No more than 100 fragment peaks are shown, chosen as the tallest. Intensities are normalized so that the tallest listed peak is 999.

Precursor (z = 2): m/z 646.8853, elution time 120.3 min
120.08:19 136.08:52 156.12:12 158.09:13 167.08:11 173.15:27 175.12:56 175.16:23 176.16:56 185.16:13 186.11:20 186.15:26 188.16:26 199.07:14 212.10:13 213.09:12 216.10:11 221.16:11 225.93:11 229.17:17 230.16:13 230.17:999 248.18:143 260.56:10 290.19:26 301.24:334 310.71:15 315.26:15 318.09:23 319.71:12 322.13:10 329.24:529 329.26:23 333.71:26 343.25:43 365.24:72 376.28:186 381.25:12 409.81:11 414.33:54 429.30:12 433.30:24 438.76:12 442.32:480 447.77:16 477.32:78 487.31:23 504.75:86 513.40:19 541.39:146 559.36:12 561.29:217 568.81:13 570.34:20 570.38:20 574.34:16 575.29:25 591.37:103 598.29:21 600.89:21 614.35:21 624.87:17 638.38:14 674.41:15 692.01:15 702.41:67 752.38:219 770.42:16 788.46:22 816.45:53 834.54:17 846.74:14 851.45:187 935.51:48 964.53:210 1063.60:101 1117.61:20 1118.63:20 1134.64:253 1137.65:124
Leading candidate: [TMT6plex]-VIVC[Carbamidomethyl]N[Deamidated]TK[TMT6plex] - 95%
Chemical formula: C51[13C]8H103N11[15N]2O16S
Precursor mass error: -1.2 ppm
Matched intensity: 61%
Protein: Galectin-3 (LGALS3, P17931)
Species: Homo sapiens
Neutral mass: 1291.756 Da
Order not shown by the fragments: C4-N5
Explained peaks: 230.17 -> whole tag; 329.24 -> b1; 442.32 -> b2; 301.24 -> a1; 752.38 -> y4; 964.53 -> y6; 851.45 -> y5; 376.28 -> y1; 541.39 -> b3; 477.32 -> y2; 414.33 -> a2; 816.45 -> b5; 788.46 -> a5; 513.40 -> a3; 574.34 -> y3-H2O

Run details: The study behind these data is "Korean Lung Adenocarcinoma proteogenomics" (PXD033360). Material from Homo sapiens was analysed. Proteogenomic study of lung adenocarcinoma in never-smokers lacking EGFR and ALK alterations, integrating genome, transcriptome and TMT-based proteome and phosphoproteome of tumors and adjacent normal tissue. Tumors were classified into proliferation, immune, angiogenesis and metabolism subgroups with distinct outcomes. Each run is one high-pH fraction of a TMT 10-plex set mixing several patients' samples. Experimental condition: material: lung tissue; clinical group: never-smoker lung adenocarcinoma without EGFR or ALK alteration; extract: tryptic peptides, high-pH reversed-phase fraction, global proteome; fraction: 7. Digest: trypsin. Measured on Q Exactive (HCD).